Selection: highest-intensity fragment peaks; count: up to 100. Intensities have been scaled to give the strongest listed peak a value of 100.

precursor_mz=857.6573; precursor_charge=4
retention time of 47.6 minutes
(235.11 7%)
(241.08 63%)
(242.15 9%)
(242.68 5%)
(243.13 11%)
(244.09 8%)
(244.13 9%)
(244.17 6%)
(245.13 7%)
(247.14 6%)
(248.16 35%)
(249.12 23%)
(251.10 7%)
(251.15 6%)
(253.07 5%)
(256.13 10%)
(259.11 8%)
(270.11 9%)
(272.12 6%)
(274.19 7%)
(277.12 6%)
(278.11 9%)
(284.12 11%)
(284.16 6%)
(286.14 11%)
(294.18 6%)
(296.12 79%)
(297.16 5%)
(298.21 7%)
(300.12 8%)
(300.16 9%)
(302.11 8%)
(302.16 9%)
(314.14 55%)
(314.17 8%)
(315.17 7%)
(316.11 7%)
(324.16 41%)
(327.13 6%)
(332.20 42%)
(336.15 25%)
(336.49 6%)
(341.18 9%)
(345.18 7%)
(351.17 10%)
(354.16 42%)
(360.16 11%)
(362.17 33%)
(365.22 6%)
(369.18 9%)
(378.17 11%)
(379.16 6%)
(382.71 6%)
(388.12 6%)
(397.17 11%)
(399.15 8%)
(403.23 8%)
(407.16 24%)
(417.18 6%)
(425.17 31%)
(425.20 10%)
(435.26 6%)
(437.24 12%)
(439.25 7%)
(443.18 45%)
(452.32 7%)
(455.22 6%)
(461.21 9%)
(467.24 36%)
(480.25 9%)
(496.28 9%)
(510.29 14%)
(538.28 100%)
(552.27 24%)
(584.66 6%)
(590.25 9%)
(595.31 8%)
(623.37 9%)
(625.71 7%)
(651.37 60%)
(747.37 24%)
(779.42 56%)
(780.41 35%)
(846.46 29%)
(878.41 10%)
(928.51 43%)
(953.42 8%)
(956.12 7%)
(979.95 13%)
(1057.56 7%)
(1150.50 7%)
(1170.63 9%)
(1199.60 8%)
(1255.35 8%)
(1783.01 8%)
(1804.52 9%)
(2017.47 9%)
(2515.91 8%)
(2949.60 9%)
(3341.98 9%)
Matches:
  HCILAIQPDTEFTPPELDASSFHMGPELCTK	strong, 90%
Modified residues: none
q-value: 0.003
Precursor neutral mass: 3426.600 Da
Interpreted peaks: 538.28 [b5]; 296.12 [int. PDT-H2O]; 241.08 [b2]; 651.37 [b6]; 779.42 [b7]; 314.14 [int. PDT]; 443.18 [int. PDTE]; 354.16 [b3]; 324.16 [int. PPE]; 467.24 [b4]; 248.16 [y2]; 336.15 [b3-H2O]; 552.27 [int. PPELD]; 747.37 [y7]; 510.29 [a5]; 979.95 [y18²⁺]; 437.24 [int. PPEL]; 378.17 [int. TEF]; 284.12 [int. GPE]; 360.16 [int. TEF-H2O]; 878.41 [y8]; 351.17 [y3]; 590.25 [int. PDTEF]; 300.16 [int. LDA]; 623.37 [a6]; 298.21 [int. ILA]; 439.25 [a4]; 455.22 [int. PELD]

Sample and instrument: Recorded for this sample: organism: Vibrio anguillarum. Protease for the digest: trypsin. Instrument: Q Exactive, HCD.